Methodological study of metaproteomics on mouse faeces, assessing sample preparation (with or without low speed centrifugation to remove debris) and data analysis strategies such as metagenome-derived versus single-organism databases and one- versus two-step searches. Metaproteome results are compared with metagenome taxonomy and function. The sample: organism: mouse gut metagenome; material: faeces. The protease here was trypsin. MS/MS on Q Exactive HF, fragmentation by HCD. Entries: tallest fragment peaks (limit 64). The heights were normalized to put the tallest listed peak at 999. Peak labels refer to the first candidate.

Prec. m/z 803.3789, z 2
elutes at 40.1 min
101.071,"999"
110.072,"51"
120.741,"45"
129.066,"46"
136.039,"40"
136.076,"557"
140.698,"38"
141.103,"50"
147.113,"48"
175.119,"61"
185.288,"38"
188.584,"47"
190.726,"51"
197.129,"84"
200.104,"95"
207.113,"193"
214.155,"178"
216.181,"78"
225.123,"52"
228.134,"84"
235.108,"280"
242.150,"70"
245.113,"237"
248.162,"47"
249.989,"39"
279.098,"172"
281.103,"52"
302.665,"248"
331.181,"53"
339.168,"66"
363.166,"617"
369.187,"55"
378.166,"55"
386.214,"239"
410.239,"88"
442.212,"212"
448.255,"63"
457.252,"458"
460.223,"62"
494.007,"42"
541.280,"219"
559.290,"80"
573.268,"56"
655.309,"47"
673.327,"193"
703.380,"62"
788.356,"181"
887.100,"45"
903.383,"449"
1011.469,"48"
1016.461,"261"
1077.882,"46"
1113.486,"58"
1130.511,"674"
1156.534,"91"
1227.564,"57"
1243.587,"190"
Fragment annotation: 175.119 is y1 +R, 386.214 is y3 +PN, 457.252 is y4 +A, 673.327 is y6 +TD, 788.356 is y7 +D, 903.383 is y8 +D, 1016.461 is y9 +I, 1130.511 is y10 +N, 1243.587 is y11 +I, 235.108 is b2 +YA, 363.166 is b3 +Q, 703.380 is b6 +INI, 369.187 is y3-NH3, 655.309 is y6-H2O, 1113.486 is y10-NH3, 573.268 is b5-NH3, 207.113 is a2, 200.104 is internal AQ, 214.155 is internal QI-CO, 228.134 is internal IN, 242.150 is internal QI, 101.071 is imm. Q, 136.076 is imm. Y
Match: YAQINIDDTDAPNR
Conf.: near certain, 99%
Mods: none | Chemical formula: C67H104N20O26 | Calculated mass: 1604.7431 Da | Mass error: +0.1 ppm | Explained intensity: 69% | Backbone bonds with an ion: 10 of 13 | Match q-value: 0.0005 | Neutral mass: 1604.743 Da